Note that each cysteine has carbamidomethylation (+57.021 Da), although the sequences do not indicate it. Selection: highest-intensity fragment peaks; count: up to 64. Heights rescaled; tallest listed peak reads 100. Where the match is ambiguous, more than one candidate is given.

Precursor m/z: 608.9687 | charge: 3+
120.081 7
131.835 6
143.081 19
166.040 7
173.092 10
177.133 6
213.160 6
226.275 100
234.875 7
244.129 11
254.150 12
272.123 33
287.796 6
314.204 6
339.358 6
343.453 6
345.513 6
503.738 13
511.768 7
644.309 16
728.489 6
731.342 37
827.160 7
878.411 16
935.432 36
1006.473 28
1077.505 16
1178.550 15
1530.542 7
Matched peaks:
  644.309 y6
  731.342 y7 +S
  878.411 y8 +F
  935.432 y9 +G
  1006.473 y10 +A
  503.738 y10 2+
  1077.505 y11 +A
  1178.550 y12 +T
  143.081 b2 +AA
  272.123 b3 +E
  244.129 a3
  173.092 int. TA
  213.160 int. LV
  314.204 int. LVT
  120.081 F immonium
Putative IDs:
1. AAEYLVTAAGFSSTSHGR: near certain
Formula: C79H121N23O27
Calculated monoisotopic mass: 1823.8802 Da
Mass error: +2.2 ppm
Share of listed intensity explained: 59%
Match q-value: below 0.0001
Species: Chlamydomonas reinhardtii
Neutral mass: 1823.884 Da

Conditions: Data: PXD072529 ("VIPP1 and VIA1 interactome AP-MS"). Organisms in this study: Synechocystis sp. PCC 6803 and Chlamydomonas reinhardtii. Digestion protease: trypsin. Note that fragmentation was by HCD.